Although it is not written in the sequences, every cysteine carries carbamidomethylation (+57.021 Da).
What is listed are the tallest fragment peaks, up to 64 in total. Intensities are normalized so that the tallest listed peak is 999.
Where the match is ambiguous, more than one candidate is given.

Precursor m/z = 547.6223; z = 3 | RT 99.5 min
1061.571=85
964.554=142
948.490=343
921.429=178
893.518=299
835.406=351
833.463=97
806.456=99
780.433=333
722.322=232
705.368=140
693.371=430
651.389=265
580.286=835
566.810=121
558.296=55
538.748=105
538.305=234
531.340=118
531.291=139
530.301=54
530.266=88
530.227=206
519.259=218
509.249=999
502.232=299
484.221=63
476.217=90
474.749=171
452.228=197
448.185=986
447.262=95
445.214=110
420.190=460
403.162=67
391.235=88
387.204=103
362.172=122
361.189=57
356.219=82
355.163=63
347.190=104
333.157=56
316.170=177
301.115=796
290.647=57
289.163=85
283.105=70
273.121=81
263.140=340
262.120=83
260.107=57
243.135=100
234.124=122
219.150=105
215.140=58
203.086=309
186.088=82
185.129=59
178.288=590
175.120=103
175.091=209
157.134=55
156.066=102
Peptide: MGAYAIDLLLAGYGGR 99%
Explained intensity: 31%
Cleavages seen: 9 of 15
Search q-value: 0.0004
Precursor neutral mass: 1639.845 Da
Peak assignments:
175.12,y1+
260.11,b3+
289.16,y3+
290.65,y6++
347.19,y7++
452.23,y4+
509.25,y5+
580.29,y6+
693.37,y7+
722.32,b7+
806.46,y8+
835.41,b8+
948.49,b9+
1061.57,b10+

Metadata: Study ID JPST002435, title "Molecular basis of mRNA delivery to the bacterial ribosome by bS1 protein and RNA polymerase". Biological source: Escherichia coli. The sample: fraction: peptide SEC fraction 11. Protease: trypsin. Data were collected with HCD fragmentation on Orbitrap Fusion Lumos.